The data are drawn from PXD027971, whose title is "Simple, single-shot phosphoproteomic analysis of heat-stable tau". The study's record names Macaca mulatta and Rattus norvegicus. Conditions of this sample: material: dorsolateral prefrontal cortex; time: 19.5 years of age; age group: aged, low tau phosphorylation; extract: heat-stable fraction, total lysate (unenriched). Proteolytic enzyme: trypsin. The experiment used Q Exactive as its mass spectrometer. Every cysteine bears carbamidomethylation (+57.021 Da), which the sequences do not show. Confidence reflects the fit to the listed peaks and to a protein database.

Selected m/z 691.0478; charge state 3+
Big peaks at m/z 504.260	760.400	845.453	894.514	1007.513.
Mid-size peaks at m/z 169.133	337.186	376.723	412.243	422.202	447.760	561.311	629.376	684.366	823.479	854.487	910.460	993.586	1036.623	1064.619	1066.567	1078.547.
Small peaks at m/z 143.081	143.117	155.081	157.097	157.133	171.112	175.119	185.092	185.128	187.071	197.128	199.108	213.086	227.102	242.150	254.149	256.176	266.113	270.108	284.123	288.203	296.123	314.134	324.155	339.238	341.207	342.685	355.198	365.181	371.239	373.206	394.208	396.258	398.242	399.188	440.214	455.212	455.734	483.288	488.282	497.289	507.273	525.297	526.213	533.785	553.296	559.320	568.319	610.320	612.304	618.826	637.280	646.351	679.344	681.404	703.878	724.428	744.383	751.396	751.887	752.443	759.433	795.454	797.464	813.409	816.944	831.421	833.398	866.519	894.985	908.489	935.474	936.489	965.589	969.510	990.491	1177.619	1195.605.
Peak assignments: 143.081 = int(AA) | 143.117 = int(AV-CO) | 155.081 = int(PG) | 157.097 = int(PS-CO) | 157.133 = int(AL-CO) | 169.133 = int(PV-CO) | 171.112 = int(AV) | 175.119 = y1 | 185.092 = int(PS) | 185.128 = int(AL) | 197.128 = int(PV) | 199.108 = int(PE-CO) | 227.102 = int(PE) | 242.150 = int(AAV) | 256.176 = b2 | 296.123 = int(EPS-H2O) | 314.134 = int(EPS) | 324.155 = int(PPE) | 341.207 = b7++ | 342.685 = y6++ | 371.239 = y3 | 376.723 = b8++ | 412.243 = b9++ | 447.760 = b10++ | 455.734 = y8++ | 504.260 = y9++ | 568.319 = b6 | 637.280 = int(PPEPSE) | 681.404 = b7 | 684.366 = y6 | 752.443 = b8 | 813.409 = y7 | 823.479 = b9 | 866.519 = a10 | 894.514 = b10 | 908.489 = y19++ | 910.460 = y8 | 965.589 = a11 | 990.491 = y9-NH3 | 993.586 = b11 | 1007.513 = y9 | 1036.623 = a12 | 1064.619 = b12 | 1078.547 = y10 | 1177.619 = y11
Leading candidate: VRPGSALAAAVAPPEPSEPVR
Assignment confidence: very high
Modifications: none | Calculated mass: 2070.1222 Da | Mass error: -0.3 ppm | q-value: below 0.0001 | Protein match: G protein-regulated inducer of neurite outgrowth 1 (GPRIN1, H9FPJ5) | Taxon: Macaca mulatta | Observed mass: 2070.122 Da | Stretches of unproven order: V1-R2, P3-A6, P16-E18, P19-V20